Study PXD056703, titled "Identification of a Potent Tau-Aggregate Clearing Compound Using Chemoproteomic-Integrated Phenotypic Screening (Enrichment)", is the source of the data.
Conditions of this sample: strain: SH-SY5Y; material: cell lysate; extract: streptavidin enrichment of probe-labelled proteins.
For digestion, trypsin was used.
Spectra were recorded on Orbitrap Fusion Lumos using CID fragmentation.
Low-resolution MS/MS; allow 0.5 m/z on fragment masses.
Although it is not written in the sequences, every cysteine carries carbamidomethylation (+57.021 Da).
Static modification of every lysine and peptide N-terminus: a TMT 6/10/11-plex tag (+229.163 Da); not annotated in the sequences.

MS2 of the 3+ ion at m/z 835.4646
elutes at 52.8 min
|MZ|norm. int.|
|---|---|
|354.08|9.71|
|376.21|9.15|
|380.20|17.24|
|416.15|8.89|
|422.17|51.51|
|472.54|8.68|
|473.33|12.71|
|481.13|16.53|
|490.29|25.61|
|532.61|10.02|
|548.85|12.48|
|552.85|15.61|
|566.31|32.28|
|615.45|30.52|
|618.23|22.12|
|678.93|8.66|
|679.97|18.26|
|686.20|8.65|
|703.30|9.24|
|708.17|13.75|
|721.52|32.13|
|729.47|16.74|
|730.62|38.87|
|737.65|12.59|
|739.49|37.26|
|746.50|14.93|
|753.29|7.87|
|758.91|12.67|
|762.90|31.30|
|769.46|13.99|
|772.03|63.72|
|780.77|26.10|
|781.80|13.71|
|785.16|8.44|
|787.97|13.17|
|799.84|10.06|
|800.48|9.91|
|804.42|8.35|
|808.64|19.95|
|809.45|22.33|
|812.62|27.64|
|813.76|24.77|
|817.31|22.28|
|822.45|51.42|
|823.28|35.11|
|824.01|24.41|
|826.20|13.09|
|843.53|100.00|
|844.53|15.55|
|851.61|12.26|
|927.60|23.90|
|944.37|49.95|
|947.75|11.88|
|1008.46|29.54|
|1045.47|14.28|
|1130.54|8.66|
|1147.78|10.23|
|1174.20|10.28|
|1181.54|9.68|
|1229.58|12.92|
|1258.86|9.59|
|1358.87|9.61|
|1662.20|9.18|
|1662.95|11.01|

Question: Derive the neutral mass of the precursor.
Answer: From (m/z − 1.00728) × 3 we get 2503.372 Da.

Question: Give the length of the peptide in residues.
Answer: It has 16 residues.

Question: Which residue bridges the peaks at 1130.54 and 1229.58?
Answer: Measured gap 99.04 versus residue mass 99.07: a match to valine (V).

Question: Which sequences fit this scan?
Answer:
- EKDEVAVETTTPQQNK: 99%

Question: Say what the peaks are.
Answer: 376.21 y1, 416.15 b3++, 422.17 y5++, 490.29 y2, 566.31 b6++, 615.45 b7++, 618.23 y3, 678.93 y10-H2O++, 679.97 b8++, 721.52 b9-H2O++, 730.62 b9++, 746.50 y4, 772.03 b10-H2O++, 780.77 b10++, 822.45 b11-H2O++, 843.53 y5, 844.53 y5 isotope, 944.37 y6, 1008.46 b14++, 1045.47 y7, 1130.54 b6, 1229.58 b7, 1358.87 b8

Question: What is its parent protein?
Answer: CBP80/20-dependent translation initiation factor (CTIF, O43310), residues 356 to 371.

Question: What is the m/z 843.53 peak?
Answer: Identity of m/z 843.53: y5 - the last 5 residues (PQQNK), charge 1+.